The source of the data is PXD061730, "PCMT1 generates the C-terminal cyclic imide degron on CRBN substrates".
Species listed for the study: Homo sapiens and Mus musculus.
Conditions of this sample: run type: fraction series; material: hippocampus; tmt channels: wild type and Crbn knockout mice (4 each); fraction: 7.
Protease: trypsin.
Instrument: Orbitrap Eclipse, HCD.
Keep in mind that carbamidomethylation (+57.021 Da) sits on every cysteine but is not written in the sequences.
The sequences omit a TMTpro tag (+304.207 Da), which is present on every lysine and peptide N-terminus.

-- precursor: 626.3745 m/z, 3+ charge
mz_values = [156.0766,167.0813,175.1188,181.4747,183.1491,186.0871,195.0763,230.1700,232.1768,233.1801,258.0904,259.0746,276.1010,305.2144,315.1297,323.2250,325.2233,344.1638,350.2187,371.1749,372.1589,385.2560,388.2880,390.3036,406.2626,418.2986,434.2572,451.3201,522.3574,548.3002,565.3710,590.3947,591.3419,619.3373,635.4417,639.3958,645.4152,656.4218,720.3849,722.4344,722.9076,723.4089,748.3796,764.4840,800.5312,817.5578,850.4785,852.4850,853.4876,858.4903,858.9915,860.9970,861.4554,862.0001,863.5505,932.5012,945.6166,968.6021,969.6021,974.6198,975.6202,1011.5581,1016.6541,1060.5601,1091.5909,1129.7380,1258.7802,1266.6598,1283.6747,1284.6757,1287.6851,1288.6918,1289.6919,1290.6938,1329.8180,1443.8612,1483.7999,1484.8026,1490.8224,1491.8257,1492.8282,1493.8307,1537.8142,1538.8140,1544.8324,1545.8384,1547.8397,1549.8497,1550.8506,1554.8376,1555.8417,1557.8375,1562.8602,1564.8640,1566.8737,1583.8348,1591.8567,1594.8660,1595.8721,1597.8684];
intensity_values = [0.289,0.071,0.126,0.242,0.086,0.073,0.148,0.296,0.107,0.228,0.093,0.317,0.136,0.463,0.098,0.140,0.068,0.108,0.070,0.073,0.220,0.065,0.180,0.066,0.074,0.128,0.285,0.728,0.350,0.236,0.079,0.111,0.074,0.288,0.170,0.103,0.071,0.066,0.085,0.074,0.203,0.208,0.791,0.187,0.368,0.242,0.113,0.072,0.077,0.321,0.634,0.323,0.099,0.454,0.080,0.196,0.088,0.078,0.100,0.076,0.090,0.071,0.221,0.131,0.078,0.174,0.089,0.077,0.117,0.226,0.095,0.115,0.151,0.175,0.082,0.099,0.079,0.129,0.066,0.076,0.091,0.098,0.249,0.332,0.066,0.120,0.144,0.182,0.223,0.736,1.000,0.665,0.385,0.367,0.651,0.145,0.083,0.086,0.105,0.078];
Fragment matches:
451.3201	y1
817.5578	y4
945.6166	y5
1016.6541	y6
1129.7380	y7
565.3710	y7(2+)
1258.7802	y8
1329.8180	y9
1443.8612	y10
722.4344	y10(2+)
434.2572	b1
548.3002	b2
619.3373	b3
748.3796	b4
932.5012	b6
1060.5601	b7
590.3947	y2-17
800.5312	y4-17
406.2626	a1
591.3419	a3
720.3849	a4
315.1297	internal NAE
305.2144	cleaved tag
Interpretation: ENAELAQPLRK [firm, 99%]
Mods: only the fixed ones | Theoretical neutral mass: 1876.1027 Da | Precursor mass error: -0.6 ppm | Matched intensity: 26% | Bond coverage: 8 of 10 | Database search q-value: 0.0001 | Source protein: Afadin (Afdn, Q9QZQ1) | Organism: Mus musculus | Residues whose order the peaks leave open: P8-R10